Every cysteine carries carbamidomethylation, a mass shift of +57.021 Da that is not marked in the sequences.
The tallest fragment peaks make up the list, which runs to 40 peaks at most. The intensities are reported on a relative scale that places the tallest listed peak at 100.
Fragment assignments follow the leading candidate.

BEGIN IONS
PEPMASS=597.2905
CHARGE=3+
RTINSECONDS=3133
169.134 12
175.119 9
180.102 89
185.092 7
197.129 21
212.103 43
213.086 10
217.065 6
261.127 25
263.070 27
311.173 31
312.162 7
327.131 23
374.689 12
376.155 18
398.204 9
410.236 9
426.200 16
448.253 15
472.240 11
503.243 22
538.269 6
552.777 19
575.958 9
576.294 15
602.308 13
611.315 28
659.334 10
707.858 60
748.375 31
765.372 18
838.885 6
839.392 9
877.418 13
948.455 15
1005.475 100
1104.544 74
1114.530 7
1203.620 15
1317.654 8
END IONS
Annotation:
  175.12 y1
  448.25 y4
  611.32 y5
  748.38 y6
  374.69 y6²⁺
  877.42 y7
  948.46 y8
  1005.48 y9
  503.24 y9²⁺
  1104.54 y10
  552.78 y10²⁺
  1203.62 y11
  602.31 y11²⁺
  1317.65 y12
  659.33 y12²⁺
  707.86 y13²⁺
  472.24 y13³⁺
  765.37 y14²⁺
  838.89 y15²⁺
  261.13 b2
  376.16 b3
  197.13 b2-CH4SO
  575.96 precursor-CH4SO³⁺
  185.09 internal DP-CO
  212.10 internal PN
  213.09 internal DP
  263.07 internal M(+15.99)D
  311.17 internal PNV
  327.13 internal DPN
  426.20 internal DPNV
  576.29 precursor-CH4SO³⁺ M+1
  839.39 y15²⁺ M+1
Top hit: IM(+15.99)DPNVVGAEHYTTAR
Match confidence: firm, 99%
Modifications: oxidation on M2
Chemical formula: C76H120N22O26S
Mass error: +1.8 ppm
From protein: ATP synthase subunit beta (BV898_04198, A0A1W0X3I3)
Protein positions: 467-482
Residues the ladder does not order: T13-A15

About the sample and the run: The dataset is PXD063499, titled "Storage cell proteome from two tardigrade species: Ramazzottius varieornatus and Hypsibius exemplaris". Organisms in this study: Ramazzottius varieornatus and Hypsibius exemplaris. Conditions of this sample: material: storage cells; treatment: starved 48 h. Enzymatic digestion was performed using trypsin. The measurements used Orbitrap Exploris 480 as the mass spectrometer and HCD for fragmentation.